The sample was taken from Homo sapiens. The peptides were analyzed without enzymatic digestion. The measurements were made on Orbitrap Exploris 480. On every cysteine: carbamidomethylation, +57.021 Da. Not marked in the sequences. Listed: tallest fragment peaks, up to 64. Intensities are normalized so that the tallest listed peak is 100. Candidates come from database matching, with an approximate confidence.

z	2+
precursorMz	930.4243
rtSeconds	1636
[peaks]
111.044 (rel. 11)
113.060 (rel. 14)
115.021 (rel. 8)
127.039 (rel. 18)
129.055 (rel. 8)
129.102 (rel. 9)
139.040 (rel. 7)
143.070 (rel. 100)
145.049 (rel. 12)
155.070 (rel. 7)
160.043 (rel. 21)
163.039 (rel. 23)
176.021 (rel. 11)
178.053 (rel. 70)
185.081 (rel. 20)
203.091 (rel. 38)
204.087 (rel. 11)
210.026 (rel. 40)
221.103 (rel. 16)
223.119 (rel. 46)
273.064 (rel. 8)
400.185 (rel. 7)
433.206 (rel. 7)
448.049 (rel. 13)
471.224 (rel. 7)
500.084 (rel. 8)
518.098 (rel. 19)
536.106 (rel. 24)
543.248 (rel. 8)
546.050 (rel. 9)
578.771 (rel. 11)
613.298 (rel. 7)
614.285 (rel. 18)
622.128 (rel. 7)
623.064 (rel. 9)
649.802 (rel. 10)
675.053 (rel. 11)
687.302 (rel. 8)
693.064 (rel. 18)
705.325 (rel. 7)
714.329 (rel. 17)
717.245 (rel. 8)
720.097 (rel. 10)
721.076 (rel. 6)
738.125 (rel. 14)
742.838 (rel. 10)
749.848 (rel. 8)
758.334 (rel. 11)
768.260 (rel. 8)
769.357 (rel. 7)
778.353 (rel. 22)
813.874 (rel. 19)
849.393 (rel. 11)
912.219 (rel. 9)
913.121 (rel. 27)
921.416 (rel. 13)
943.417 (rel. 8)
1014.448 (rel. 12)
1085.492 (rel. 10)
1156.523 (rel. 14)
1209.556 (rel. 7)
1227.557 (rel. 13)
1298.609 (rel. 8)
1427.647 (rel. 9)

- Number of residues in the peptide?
  23 amino acid residues.

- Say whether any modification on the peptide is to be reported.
  No.

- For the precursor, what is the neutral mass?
  1858.834 Da. Working: subtract the proton mass 1.00728 from the m/z, then multiply by 2.

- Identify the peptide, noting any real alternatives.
  EGGKDEAAGGAAAAAAEAGAASG
Conf.: 0.99

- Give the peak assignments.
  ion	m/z
y6	433.206
b7	687.302
b8	758.334
b11	943.417
b12	1014.448
b13	1085.492
b13++	543.248
b14	1156.523
b14++	578.771
b15	1227.557
b15++	614.285
b16	1298.609
b16++	649.802
b17	1427.647
b17++	714.329
b18++	749.848
b19++	778.353
b20++	813.874
b21++	849.393
b15-H2O	1209.556
b17-H2O++	705.325
b19-H2O++	769.357
parent-H2O++	921.416

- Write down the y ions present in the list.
  y6.

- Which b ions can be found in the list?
  b7, b8, b11, b12, b13, b14, b15, b16, b17, b18, b19, b20 and b21.

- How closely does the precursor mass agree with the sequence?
  The error is +2.5 ppm, given a calculated m/z of 930.4219.

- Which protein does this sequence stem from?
  Myristoylated alanine-rich C-kinase substrate (MARCKS, P29966), residues 190 to 212.